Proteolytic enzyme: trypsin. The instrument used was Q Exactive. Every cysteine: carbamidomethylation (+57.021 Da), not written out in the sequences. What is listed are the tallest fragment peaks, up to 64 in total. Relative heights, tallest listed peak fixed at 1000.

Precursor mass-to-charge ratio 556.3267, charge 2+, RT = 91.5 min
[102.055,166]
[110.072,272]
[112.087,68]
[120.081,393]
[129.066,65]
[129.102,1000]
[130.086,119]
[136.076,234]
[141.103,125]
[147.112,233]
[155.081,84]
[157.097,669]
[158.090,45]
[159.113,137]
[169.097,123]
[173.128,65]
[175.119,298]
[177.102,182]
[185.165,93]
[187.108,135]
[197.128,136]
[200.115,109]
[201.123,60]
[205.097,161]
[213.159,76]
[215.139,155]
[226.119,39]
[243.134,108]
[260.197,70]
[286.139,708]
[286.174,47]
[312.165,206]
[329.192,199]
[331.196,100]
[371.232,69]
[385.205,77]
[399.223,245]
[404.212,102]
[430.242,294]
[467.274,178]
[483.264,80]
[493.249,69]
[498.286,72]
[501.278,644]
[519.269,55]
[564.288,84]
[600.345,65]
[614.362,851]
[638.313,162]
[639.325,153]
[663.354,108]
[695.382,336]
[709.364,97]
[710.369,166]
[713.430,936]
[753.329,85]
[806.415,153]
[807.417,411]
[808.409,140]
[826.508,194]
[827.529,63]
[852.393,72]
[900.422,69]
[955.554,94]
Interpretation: none found
Neutral mass: 1110.639 Da